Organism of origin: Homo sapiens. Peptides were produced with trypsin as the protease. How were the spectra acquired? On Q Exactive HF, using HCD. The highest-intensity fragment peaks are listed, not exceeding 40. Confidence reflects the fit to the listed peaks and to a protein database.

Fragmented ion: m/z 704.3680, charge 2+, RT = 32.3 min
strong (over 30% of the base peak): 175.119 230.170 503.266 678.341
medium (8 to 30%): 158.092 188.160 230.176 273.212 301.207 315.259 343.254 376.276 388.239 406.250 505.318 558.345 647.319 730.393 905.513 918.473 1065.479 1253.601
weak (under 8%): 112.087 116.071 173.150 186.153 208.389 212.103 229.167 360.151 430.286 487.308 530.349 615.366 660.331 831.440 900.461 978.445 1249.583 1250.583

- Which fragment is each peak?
  175.12 y1 +R, 678.34 y6, 978.45 y10, 1065.48 y11 +S, 343.25 b1 +[TMT6plex]-L, 430.29 b2 +S, 487.31 b3 +G, 558.35 b4 +A, 615.37 b5 +G, 730.39 b6 +D, 831.44 b7 +T, 918.47 b8 +S, 158.09 y1-NH3, 360.15 y3-NH3, 660.33 y6-H2O, 900.46 b8-H2O, 315.26 a1, 530.35 a4, 112.09 immonium R-NH3, 230.17 intact tag

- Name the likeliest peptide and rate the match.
  #1 [TMT6plex]-LSGAGDTSISDR, secure

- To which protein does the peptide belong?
  Coiled-coil domain-containing protein 9 (CCDC9, Q9Y3X0), residues 140 to 151.

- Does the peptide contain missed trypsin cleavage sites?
  No.